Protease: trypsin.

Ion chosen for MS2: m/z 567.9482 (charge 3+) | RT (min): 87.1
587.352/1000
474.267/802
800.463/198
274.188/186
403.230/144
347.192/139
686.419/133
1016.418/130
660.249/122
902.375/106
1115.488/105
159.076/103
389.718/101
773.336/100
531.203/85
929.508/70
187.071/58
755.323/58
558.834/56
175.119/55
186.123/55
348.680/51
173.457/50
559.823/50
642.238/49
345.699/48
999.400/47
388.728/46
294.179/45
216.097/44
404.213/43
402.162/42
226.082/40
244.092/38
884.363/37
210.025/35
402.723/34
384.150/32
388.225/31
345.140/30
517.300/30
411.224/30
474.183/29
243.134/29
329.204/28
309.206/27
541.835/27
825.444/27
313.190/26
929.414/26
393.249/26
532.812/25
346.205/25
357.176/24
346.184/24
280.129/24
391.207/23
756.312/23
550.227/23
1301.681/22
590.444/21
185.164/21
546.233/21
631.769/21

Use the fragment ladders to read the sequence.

The precursor m/z of 567.9482 at charge 3+ translates to a neutral mass of 1700.823 Da.

y series, C-terminal end first, starting from the mass of water plus a proton (19.018):
y1 175.119: +156.101 = R
y2 274.188: +99.069 = V
y3 403.230: +129.042 = E
y4 474.267: +71.037 = A
y5 587.352: +113.085 = L/I
y6 686.419: +99.067 = V
y7 800.463: +114.044 = N
y8 929.508: +129.045 = E
End of the y ladder to MH+: 772.32 = a gap (residues unknown)

Reading from the N-terminal end, the b series starts at a proton (1.007):
b? 187.071: +186.064 = a gap, perhaps W, or A + D, or E + G
b? 402.162: +215.091 = a gap, perhaps N + T, or Q + S
b? 531.203: +129.041 = E
b? 660.249: +129.046 = E
b? 773.336: +113.087 = L/I
b? 902.375: +129.039 = E
b? 1016.418: +114.043 = N
b? 1115.488: +99.070 = V

Result: <gap 186.064><gap 215.091>EELENVLAEVR, incomplete where a mass is shown. I and L are not distinguished.

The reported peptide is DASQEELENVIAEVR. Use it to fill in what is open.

- DA: calculated 186.064, observed 186.064
- SQ: calculated 215.091, observed 215.091
Whole peptide: calculated 1700.822 Da, measured 1700.823.

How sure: 99%
Assignments:
a_2	159.08
y_1	175.12
b_2	187.07
internal SQ	216.10
internal EN-H2O	226.08
internal EL	243.13
internal EN	244.09
y_2	274.19
y_5 2+	294.18
internal SQE	345.14
internal LEN	357.18
b_4-H2O	384.15
b_4	402.16
y_3	403.23
internal SQEE	474.18
y_4	474.27
b_5	531.20
y_5	587.35
b_6-H2O	642.24
b_6	660.25
y_6	686.42
b_7-H2O	755.32
b_7-NH3	756.31
b_7	773.34
y_7	800.46
b_8-H2O	884.36
b_8	902.38
y_8	929.51
b_9-NH3	999.40
b_9	1016.42
b_10	1115.49